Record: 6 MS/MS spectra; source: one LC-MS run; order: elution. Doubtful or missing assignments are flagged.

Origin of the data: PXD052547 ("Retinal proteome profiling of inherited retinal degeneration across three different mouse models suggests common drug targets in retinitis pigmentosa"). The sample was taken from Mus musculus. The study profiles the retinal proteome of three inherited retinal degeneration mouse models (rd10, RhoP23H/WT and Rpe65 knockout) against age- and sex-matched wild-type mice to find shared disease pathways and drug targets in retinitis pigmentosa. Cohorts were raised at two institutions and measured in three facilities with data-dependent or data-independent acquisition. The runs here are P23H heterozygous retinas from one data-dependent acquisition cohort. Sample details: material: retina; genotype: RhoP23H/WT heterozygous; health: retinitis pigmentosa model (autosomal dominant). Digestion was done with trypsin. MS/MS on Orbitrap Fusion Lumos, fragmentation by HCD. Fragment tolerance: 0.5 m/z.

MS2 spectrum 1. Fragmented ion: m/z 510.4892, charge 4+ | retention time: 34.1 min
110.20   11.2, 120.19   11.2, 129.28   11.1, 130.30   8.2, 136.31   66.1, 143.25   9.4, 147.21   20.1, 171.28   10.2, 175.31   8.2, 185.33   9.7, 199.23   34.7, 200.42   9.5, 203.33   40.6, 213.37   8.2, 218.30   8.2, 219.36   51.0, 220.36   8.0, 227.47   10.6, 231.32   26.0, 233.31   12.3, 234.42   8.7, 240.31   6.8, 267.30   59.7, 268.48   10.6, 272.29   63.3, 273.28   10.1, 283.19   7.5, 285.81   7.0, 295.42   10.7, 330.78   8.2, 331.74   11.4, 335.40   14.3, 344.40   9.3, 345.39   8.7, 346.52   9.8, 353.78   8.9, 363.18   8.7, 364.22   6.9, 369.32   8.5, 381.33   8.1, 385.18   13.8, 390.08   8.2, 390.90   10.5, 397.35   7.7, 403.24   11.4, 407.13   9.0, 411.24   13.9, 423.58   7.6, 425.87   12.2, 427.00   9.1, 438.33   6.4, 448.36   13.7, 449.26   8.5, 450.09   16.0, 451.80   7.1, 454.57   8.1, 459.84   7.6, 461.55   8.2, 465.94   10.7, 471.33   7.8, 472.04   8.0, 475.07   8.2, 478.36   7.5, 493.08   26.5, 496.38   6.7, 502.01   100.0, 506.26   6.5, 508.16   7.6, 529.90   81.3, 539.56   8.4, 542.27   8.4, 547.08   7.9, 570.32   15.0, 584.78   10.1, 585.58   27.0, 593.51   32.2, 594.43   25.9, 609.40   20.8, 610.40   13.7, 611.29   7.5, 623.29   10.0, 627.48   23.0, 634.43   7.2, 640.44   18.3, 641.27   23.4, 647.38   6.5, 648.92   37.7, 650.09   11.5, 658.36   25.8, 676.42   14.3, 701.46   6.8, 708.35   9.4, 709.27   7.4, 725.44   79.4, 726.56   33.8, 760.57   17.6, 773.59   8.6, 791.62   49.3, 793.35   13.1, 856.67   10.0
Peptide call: ETHSDGPEQC(cam)ELVQ(deam)RPR (probable, 85%)
Annotation: imm(H) = 110.20 | y1 = 175.31 | a2 = 203.33 | b2 = 231.32 | y2 = 272.29 | b5(2+) = 285.81 | prec-H2O(4+) = 506.26 | y8(2+) = 529.90 | b5 = 570.32 | b6-H2O = 609.40 | b6 = 627.48 | y13(2+) = 793.35

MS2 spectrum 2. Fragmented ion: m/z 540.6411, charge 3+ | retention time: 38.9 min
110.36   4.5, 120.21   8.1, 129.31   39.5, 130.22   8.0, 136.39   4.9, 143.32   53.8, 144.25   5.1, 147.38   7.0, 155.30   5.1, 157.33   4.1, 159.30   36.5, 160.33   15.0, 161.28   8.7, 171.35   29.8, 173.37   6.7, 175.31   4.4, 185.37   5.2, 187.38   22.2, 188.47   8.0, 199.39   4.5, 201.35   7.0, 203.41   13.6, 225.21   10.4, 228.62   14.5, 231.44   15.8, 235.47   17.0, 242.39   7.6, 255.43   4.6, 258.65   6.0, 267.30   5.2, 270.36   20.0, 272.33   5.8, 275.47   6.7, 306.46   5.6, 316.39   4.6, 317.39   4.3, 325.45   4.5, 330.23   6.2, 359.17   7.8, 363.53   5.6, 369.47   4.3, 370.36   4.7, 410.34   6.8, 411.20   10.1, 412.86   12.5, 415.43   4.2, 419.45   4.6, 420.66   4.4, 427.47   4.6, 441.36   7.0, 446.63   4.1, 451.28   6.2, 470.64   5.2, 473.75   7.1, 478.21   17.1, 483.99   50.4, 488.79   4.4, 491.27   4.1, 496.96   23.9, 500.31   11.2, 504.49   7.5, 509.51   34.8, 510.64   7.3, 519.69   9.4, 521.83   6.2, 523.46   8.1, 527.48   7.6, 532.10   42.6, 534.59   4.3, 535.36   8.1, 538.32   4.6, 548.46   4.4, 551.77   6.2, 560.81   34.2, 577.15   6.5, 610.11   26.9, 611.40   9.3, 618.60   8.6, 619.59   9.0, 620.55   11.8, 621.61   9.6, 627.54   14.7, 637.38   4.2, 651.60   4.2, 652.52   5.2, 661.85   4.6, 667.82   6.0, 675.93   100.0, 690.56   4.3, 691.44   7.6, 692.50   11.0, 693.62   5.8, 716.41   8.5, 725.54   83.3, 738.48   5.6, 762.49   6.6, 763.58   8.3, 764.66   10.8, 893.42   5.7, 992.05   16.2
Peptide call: GLVMVKPGSIQ(deam)PHQK (unlikely, 25%); GLVMVKPGSIQPHQK as its M+1 isotope (unlikely, 10%); GLVMVKPGSIQPHQ(deam)K (unlikely, 5%)
Annotation for the first candidate: y1-H2O = 129.31 | a2 = 143.32 | y1 = 147.38 | b2 = 171.35 | a3 = 242.39 | b3 = 270.36 | y9(2+) = 496.96 | b5 = 500.31 | y4 = 509.51 | y4 isotope = 510.64 | y10(2+) = 560.81 | b6-NH3 = 611.40 | y12(2+) = 675.93 | b7 or y13(2+) = 725.54 | b8-H2O = 764.66

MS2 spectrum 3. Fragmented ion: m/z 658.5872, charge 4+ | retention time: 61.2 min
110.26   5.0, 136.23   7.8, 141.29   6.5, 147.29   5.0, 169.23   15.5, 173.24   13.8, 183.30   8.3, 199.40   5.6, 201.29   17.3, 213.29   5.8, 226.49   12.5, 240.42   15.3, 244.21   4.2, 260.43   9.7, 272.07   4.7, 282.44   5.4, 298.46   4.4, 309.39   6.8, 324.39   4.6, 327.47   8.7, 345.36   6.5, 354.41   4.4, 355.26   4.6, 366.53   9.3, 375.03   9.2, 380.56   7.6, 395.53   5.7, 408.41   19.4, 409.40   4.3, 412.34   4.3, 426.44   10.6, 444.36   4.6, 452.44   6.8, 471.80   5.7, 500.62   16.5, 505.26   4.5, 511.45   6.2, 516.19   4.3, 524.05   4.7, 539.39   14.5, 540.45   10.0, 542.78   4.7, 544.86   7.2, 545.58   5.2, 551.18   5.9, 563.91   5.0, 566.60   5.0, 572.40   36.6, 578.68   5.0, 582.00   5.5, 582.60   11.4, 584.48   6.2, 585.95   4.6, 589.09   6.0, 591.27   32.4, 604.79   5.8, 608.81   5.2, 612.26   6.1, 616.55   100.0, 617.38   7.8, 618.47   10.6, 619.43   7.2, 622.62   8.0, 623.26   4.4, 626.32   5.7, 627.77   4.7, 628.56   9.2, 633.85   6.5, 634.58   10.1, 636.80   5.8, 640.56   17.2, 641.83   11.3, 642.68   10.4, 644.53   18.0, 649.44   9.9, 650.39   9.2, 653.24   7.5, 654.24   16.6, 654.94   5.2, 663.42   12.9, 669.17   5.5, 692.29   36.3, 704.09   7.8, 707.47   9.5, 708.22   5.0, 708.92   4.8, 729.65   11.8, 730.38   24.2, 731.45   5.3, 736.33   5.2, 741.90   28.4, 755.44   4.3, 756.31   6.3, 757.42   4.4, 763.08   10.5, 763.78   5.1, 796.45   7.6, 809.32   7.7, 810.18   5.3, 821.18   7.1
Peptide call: GSVTVLSGYAADEITHC(cam)IRPQDIK as its M+1 isotope (probable, 85%)
Annotation: b3 = 244.21 | y2 = 260.43 | y3 = 375.03 | b5 = 444.36 | b6-H2O = 539.39 | y10(2+) = 634.58 | y18(3+) = 692.29

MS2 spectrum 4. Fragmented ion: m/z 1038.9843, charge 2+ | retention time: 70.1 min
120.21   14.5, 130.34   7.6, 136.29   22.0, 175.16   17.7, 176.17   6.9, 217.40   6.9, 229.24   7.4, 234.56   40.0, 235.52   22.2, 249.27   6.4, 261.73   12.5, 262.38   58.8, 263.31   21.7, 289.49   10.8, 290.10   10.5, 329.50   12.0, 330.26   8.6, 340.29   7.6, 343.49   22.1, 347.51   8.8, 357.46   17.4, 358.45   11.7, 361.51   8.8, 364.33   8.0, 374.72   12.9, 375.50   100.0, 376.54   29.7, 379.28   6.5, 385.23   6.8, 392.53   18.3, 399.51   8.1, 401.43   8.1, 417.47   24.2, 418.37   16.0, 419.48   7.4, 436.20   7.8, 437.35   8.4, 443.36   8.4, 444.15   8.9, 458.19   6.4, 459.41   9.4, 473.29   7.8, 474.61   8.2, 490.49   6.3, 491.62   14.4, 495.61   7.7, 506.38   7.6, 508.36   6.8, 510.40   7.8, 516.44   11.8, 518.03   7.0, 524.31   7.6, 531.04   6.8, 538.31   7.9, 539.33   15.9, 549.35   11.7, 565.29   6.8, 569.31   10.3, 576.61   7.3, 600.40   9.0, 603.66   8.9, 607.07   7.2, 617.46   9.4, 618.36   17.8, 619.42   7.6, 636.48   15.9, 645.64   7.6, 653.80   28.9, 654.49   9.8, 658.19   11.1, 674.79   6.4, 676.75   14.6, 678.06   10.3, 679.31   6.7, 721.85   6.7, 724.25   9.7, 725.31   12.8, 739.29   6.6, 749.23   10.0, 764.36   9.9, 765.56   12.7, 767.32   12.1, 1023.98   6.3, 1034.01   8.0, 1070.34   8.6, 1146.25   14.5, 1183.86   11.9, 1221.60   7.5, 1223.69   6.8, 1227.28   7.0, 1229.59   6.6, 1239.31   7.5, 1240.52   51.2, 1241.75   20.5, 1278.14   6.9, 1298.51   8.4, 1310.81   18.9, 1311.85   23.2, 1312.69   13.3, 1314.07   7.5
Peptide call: NFLYDIAGC(cam)SGNFTVQN(deam)R (possible, 40%); NFLYDIAGC(cam)SGN(deam)FTVQNR (unlikely, 20%); NFLYDIAGC(cam)SGNFTVQNR as its M+1 isotope (unlikely, 20%); NFLYDIAGC(cam)SGNFTVQ(deam)NR (unlikely, 5%)
Annotation for the first candidate: imm(F) = 120.21 | imm(Y) = 136.29 | y1 = 175.16 | a2 = 234.56 | b2 = 262.38 | y2 = 290.10 | a3 = 347.51 | b3-H2O = 357.46 | b3 = 375.50 | b3 isotope = 376.54 | a4 = 510.40 | b4 = 538.31 | y5-H2O = 600.40 | y5 = 618.36 | y5 isotope = 619.42 | b5-NH3 = 636.48 | y6 = 765.56 | y10 = 1183.86 | y11-NH3 = 1223.69 | y11 = 1240.52 | y12 = 1311.85

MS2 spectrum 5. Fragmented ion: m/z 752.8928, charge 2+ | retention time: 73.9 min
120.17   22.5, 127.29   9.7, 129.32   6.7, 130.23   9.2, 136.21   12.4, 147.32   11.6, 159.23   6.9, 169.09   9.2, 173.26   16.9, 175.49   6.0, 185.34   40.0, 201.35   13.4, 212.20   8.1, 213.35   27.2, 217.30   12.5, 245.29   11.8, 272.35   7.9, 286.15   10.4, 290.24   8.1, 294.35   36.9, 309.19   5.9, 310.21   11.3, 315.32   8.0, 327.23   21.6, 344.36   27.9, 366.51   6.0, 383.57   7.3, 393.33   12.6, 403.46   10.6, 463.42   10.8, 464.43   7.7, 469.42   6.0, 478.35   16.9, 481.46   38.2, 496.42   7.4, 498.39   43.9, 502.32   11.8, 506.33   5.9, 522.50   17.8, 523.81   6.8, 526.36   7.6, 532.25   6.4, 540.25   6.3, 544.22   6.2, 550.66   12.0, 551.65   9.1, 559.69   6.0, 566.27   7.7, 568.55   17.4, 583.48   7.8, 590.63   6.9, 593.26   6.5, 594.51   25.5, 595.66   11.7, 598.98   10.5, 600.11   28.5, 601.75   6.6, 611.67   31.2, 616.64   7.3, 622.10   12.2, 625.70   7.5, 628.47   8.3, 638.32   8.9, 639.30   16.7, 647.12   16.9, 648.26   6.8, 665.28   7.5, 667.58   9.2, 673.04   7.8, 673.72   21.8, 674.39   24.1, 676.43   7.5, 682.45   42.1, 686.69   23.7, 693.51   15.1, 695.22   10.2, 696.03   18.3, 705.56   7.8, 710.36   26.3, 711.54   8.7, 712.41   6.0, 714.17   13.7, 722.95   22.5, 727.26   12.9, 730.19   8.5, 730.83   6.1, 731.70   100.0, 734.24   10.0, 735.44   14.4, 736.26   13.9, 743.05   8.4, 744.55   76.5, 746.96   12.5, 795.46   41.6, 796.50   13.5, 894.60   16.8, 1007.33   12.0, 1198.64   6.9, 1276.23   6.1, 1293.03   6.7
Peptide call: DPNK(carb)LVLC(cam)EVFK (probable, 90%)
Annotation: imm(F) = 120.17 | y1-H2O = 129.32 | y1-NH3 = 130.23 | y1 = 147.32 | a2 = 185.34 | b2 = 213.35 | y2 = 294.35 | b3-H2O = 309.19 | b3-NH3 = 310.21 | b3 = 327.23 | y3 = 393.33 | b4-NH3 = 481.46 | b4 = 498.39 | y4 = 522.50 | a5 = 583.48 | b5-H2O = 593.26 | b5-NH3 = 594.51 | b5-NH3 isotope = 595.66 | b5 = 611.67 | y10(2+) = 647.12 | y5 = 682.45 | b6-NH3 = 693.51 | b6 = 710.36 | b6 isotope = 711.54 | y6 = 795.46 | y6 isotope = 796.50 | y7 = 894.60 | y10 = 1293.03

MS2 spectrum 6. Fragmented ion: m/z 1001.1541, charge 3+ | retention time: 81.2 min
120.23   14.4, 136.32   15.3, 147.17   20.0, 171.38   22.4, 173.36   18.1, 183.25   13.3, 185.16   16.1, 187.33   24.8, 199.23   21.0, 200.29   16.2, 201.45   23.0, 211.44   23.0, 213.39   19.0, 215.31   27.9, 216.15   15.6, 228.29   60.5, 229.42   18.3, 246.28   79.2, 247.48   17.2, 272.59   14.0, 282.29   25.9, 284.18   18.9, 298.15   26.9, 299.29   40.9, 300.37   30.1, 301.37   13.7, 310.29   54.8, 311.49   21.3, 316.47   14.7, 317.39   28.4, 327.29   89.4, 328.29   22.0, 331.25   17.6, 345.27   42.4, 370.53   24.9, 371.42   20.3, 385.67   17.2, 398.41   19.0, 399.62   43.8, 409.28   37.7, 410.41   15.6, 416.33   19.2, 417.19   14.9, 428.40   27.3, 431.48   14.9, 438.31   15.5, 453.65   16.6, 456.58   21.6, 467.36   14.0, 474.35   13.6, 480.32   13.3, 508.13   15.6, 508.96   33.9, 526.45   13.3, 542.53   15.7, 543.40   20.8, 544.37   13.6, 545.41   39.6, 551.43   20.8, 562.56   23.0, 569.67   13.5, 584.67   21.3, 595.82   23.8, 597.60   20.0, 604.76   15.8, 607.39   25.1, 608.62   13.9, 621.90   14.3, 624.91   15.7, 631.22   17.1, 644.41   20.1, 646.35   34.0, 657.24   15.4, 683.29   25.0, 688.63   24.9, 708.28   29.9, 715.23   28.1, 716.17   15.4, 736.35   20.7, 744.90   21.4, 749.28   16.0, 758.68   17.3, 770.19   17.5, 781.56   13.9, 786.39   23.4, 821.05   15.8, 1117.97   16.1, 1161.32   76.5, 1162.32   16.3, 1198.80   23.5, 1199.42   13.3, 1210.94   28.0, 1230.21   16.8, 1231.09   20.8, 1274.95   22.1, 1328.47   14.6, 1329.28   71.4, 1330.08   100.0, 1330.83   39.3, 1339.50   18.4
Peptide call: SGTVPTPLVVGLGAAC(cam)ELAQQEMEYDHK as its M+1 isotope (unlikely, 30%); SGTVPTPLVVGLGAAC(cam)ELAQ(deam)QEMEYDHK (unlikely, 10%); SGTVPTPLVVGLGAAC(cam)ELAQQ(deam)EMEYDHK (unlikely, 10%)
Annotation for the first candidate: imm(Y) = 136.32 | y1 = 147.17 | b3-H2O = 228.29 | b3 = 246.28 | y2 = 284.18 | b4-H2O = 327.29 | b4 = 345.27 | y3 = 399.62 | b6 = 543.40 | y4-NH3 = 545.41 | y4 = 562.56